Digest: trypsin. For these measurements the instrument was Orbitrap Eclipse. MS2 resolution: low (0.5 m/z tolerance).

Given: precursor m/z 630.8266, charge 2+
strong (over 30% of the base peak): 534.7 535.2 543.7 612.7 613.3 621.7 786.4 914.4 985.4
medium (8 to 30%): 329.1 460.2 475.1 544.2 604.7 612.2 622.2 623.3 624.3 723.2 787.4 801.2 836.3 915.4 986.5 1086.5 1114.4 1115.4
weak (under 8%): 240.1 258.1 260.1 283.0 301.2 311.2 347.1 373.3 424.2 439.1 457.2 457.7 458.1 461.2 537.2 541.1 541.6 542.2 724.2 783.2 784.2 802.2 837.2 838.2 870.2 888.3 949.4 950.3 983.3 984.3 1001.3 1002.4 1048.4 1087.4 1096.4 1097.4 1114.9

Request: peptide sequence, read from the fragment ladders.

The precursor m/z of 630.8266 at charge 2+ translates to a neutral mass of 1259.639 Da.

The y series is read from the C-terminus and starts from water plus a proton (19.018):
y2 260.1: +241.1 = maybe K/Q + L/I; order not shown
y3 373.3: +113.2 = L/I
y4 460.2: +86.9 = S
y5 623.3: +163.1 = Y
y6 786.4: +163.1 = Y
y7 914.4: +128.0 = K/Q
y8 985.4: +71.0 = A
y9 1086.5: +101.1 = T
From the final y ion to the full peptide (MH+): 174.1 = maybe A + C, or S + S; order not shown

Here is the b series, read from the N-terminus and starting from a proton (1.007):
b 347.1: +346.1 = an unassigned stretch
b 475.1: +128.0 = K/Q
b 801.2: +326.1 = a gap consistent with Y + Y
b 888.3: +87.1 = S
b 1001.3: +113.0 = L/I
b 1114.4: +113.1 = L/I
MH+ less water exceeds the last b ion by 128.2, corresponding to K/Q

Putting the steps together: [gap 174.1]TA(K/Q)YYSLL(K/Q). This is not a full sequence. Leu and Ile weigh the same, so both are written L.

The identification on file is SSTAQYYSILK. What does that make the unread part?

SS accounts for the 174.1 gap (calc. 174.064).
Total: 1259.640 Da calculated, 1259.639 Da from the precursor.

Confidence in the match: firm
Annotated peaks: 260.1 y2 | 373.3 y3 | 460.2 y4 | 623.3 y5 | 786.4 y6 | 914.4 y7 | 457.7 y7^2 | 985.4 y8 | 1086.5 y9 | 543.7 y9^2 | 347.1 b4 | 475.1 b5 | 801.2 b7 | 888.3 b8 | 1001.3 b9 | 1114.4 b10 | 534.7 y9-18^2 | 258.1 b3-18 | 329.1 b4-18 | 457.2 b5-18 | 458.1 b5-17 | 783.2 b7-18 | 870.2 b8-18 | 983.3 b9-18 | 1096.4 b10-18 | 1097.4 b10-17 | 621.7 parent-18^2 | 461.2 y4 iso1 | 624.3 y5 iso1 | 787.4 y6 iso1 | 802.2 b7 iso1 | 915.4 y7 iso1 | 986.5 y8 iso1 | 1087.4 y9 iso1